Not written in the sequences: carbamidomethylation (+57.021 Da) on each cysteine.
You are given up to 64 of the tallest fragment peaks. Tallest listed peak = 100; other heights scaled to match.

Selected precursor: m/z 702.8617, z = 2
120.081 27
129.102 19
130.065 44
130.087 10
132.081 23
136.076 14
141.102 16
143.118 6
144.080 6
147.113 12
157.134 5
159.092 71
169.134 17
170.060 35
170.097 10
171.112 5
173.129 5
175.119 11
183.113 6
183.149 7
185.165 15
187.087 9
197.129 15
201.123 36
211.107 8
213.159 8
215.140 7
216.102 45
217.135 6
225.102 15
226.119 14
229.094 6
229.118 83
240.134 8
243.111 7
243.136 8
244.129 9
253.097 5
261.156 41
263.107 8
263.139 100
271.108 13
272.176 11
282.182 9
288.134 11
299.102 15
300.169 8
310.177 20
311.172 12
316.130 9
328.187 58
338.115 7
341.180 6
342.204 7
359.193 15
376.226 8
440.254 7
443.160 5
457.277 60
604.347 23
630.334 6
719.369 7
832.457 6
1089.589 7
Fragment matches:
120.081: immonium F
129.102: y1-18
130.087: y1-17
147.113: y1
159.092: immonium W
244.129: y2-17
261.156: y2
288.134: a2
311.172: int PVN
316.130: b2
342.204: int LLD
440.254: y4-17
457.277: y4
604.347: y5
719.369: y6
832.457: y7
1089.589: y10
Match: WEGSLLDFPVNK, very strong
Modified residues: none
Error: +0.2 ppm
Share of listed intensity explained: 30%
Protein match: Fumarylacetoacetate hydrolase (PMI1173, B4EVW0)
Organism: Proteus mirabilis
Specificity: one end was not made by the enzyme

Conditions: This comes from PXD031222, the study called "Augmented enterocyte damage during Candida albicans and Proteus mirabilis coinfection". The study covers Candida albicans and Proteus mirabilis HI4320. The sample: strain: HI4320; medium: KBM cell culture medium; treatment: none (unconditioned medium); time: 5 h. The sample was digested using trypsin. Acquisition instrument: Q Exactive HF.